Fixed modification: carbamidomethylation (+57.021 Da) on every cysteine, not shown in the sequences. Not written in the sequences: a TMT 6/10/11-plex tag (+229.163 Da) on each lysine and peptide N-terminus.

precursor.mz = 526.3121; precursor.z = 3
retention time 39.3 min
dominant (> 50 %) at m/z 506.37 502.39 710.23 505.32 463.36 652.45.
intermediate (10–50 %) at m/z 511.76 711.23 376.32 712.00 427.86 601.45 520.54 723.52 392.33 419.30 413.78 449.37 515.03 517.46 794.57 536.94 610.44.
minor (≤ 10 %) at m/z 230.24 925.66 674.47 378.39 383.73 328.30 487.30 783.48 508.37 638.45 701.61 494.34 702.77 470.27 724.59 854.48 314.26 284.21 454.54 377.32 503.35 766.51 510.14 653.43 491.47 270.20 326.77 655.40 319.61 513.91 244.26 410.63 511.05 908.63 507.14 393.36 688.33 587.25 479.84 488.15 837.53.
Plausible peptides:
1. RTPAQAAFEK [0.99]
Modifications: only the fixed ones
Molecular formula: C65[13C]8H119N17[15N]2O19
Theoretical neutral mass: 1575.9139 Da
Mass error: +0.4 ppm
Share of listed intensity explained: 41%
Backbone bonds with an ion: 6 of 9
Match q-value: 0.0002
Matched peaks:
326.77 → y3++
328.30 → b4++
376.32 → y1
377.32 → y1 isotope
392.33 → b5++
427.86 → b6++
463.36 → b7++
505.32 → y2
520.54 → prec-H2O+++
536.94 → b8++ or y8-H2O++
601.45 → b9++
638.45 → b4-NH3
652.45 → y3
653.43 → y3 isotope
655.40 → b4
723.52 → y4
724.59 → y4 isotope
766.51 → b5-NH3
783.48 → b5
794.57 → y5
837.53 → b6-NH3
854.48 → b6
908.63 → b7-NH3
925.66 → b7

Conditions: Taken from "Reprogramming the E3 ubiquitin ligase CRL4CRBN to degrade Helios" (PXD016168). organism=Homo sapiens. The peptides come from proteins digested with trypsin. The measurements used Orbitrap Fusion Lumos as the mass spectrometer and CID for fragmentation. Expect fragment mass errors of up to 0.5 m/z.